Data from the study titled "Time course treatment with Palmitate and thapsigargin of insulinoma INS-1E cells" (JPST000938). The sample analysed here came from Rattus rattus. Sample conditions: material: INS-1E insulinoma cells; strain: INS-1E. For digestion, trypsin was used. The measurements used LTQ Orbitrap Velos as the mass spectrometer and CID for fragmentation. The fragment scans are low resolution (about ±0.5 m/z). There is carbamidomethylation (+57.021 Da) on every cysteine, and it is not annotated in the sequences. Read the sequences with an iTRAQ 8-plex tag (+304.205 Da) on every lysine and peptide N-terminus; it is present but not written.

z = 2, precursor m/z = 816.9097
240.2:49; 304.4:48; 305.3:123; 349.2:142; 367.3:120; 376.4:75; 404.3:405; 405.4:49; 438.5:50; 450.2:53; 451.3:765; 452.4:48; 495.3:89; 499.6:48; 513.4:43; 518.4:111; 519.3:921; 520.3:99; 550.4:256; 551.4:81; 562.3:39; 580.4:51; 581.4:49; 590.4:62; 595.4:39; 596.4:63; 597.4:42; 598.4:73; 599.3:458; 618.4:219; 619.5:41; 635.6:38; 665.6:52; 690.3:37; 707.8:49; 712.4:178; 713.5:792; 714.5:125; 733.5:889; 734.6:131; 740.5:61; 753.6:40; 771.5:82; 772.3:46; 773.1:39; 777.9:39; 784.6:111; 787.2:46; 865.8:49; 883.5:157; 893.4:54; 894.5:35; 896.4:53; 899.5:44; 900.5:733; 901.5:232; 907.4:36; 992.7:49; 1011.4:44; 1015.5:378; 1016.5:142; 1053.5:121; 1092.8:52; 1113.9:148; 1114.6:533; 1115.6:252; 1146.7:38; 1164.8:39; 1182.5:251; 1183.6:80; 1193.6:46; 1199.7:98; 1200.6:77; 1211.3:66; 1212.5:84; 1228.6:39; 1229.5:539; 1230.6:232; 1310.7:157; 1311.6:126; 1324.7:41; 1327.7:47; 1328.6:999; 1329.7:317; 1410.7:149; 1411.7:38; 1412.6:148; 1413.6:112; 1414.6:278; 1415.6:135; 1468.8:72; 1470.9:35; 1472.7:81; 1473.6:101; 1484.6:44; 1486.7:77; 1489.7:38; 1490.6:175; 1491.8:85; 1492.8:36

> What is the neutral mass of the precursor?
That works out to 1631.805 Da: (m/z − 1.00728) × 2.

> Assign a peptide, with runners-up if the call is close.
VDVDCCEK
Confidence: secure, 99%
Alternatives: none found

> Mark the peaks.
519.3 [b2] | 733.5 [b4] | 451.3 [y1] | 900.5 [y4] | 1229.5 [y7] | 1114.6 [y6] | 404.3 [b1] | 1015.5 [y5] | 1115.6 [y6 M+1] | 1182.5 [b7] | 1230.6 [y7 M+1] | 901.5 [y4 M+1] | 618.4 [b3] | 1016.5 [y5 M+1] | 734.6 [b4 M+1] | 1053.5 [b6] | 520.3 [b2 M+1] | 1212.5 [y7-NH3] | 1183.6 [b7 M+1] | 376.4 [a1] | 590.4 [a3] | 740.5 [y3] | 893.4 [b5] | 580.4 [y2] | 405.4 [b1 M+1] | 452.4 [y1 M+1] | 619.5 [b3 M+1] | 894.5 [b5 M+1]

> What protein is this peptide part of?
Lymphocyte antigen 6H (Ly6h, F1LNW6, Rattus norvegicus), residues 281 to 288.

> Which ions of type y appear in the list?
y1, y2, y3, y4, y5, y6 and y7.

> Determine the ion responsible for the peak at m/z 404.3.
The peak at m/z 404.3 belongs to b1, i.e. the first residue (V), charge 1+.